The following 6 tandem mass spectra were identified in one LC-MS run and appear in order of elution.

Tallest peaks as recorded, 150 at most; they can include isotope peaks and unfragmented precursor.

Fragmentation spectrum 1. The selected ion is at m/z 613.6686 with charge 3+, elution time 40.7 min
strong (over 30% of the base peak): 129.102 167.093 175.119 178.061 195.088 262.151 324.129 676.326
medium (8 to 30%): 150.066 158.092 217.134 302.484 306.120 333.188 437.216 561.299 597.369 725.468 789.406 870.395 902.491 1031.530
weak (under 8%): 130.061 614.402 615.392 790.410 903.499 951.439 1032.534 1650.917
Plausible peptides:
1. RVVIEKPFGHDLDSAR 90%
PTMs: none | Formula: C81H131N25O24 | Theoretical neutral mass: 1837.9799 Da | Order taken from the database: R1-E5, P7-H10, L12-D13, S14-A15
Peak labels: 158.092 = y1-NH3 | 175.119 = y1 | 333.188 = y3 | 561.299 = y5 | 597.369 = b5 | 676.326 = y6 | 725.468 = b6
Likely co-fragmented peptide: GHELLAEVDSR [z=2] - 195.088 = b2 | 262.151 = y2 | 324.129 = b3 | 437.216 = b4 | 789.406 = y7 | 902.491 = y8 | 1031.530 = y9

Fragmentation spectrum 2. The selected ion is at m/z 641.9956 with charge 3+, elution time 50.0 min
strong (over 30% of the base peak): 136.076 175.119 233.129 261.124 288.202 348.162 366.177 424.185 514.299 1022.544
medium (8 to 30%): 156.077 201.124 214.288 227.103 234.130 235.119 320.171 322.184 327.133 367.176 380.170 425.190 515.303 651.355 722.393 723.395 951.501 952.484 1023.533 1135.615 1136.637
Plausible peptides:
1. EVHPYYIATQAHPELR 99%
PTMs: none | Formula: C88H130N24O25 | Theoretical neutral mass: 1922.9639 Da | Order taken from the database: E1-H3, P4-Y6, T9-Q10, P13-E14
Peak labels: 136.076 = Imm-Y | 175.119 = y1 | 201.124 = a2 | 227.103 = int. PE | 233.129 = int. PY-CO | 234.130 = int. PY-CO 13C | 235.119 = int. HP | 261.124 = int. PY | 288.202 = y2 | 327.133 = int. YY | 348.162 = b3-H2O | 366.177 = b3 | 424.185 = int. PYY | 425.190 = int. PYY 13C | 514.299 = y4 | 515.303 = y4 13C | 651.355 = y5 | 722.393 = y6 | 723.395 = y6 13C | 951.501 = y8 | 1022.544 = y9 | 1135.615 = y10

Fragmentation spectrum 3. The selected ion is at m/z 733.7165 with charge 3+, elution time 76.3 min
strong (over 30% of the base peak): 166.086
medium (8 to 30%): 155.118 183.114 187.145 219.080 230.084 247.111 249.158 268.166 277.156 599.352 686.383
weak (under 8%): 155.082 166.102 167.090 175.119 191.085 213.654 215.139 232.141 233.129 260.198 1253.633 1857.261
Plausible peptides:
1. VM[Oxidation]ATLLDSVTTDHISPAGNIK 90%
PTMs: oxidation on M2 | Formula: C94H159N25O33S | Theoretical neutral mass: 2198.1253 Da | Order taken from the database: V1-M2, A3-V9, T10-I14, P16-N19, I20-K21
Peak labels: 183.114 = b2-CH4SO | 247.111 = b2 | 260.198 = y2 | 599.352 = y6 | 686.383 = y7 | 1253.633 = y12

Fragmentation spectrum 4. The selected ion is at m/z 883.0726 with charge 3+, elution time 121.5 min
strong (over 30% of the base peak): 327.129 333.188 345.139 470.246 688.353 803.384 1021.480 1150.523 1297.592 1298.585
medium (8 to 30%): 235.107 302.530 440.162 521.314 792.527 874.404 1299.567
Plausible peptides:
1. SSSTVFWNGPMGVFEFADFAHGTR 90%
PTMs: none | Formula: C121H167N31O35S | Theoretical neutral mass: 2646.1962 Da | Order taken from the database: S1-V13, F19-A20, G22-R24
Peak labels: 333.188 = y3 | 345.139 = b4-H2O | 470.246 = y4 | 688.353 = y6 | 803.384 = y7 | 874.404 = y8 | 1021.480 = y9 | 1150.523 = y10 | 1297.592 = y11 | 1298.585 = y11 13C

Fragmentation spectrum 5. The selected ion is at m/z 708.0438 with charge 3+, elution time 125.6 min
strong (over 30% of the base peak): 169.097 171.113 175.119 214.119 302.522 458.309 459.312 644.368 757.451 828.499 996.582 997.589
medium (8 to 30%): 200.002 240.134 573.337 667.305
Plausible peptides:
1. GLDADAIAAAAADPAALADLGLR 90%
PTMs: none | Formula: C91H152N26O32 | Theoretical neutral mass: 2121.1066 Da | Order taken from the database: G1-L2, D3-D13, P14-A15, L20-L22
Peak labels: 169.097 = int. PA | 171.113 = b2 | 175.119 = y1 | 214.119 = int. AAA | 240.134 = int. PAA | 458.309 = y4 | 459.312 = y4 13C | 573.337 = y5 | 644.368 = y6 | 757.451 = y7 | 828.499 = y8 | 996.582 = y10 | 997.589 = y10 13C

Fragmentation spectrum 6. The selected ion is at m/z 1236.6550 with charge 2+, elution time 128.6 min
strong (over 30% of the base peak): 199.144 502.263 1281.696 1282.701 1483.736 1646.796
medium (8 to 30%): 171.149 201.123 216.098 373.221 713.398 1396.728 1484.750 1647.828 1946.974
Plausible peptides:
1. VVLSQWLYSDPEVLILDEPTR 90%
PTMs: none | Formula: C114H178N26O35 | Theoretical neutral mass: 2471.2948 Da | Order taken from the database: L3-W6, P11-D17, P19-R21
Peak labels: 171.149 = a2 | 199.144 = b2 | 201.123 = int. LS | 216.098 = int. SQ | 373.221 = y3 | 502.263 = y4 | 713.398 = b6 | 1281.696 = y11 | 1282.701 = y11 13C | 1396.728 = y12 | 1483.736 = y13 | 1484.750 = y13 13C | 1646.796 = y14

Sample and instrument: Species: Microbacterium sp. LEw-1055. Sample conditions: strain: Viu22. Protein cleavage by trypsin. Instrument = Q Exactive HF.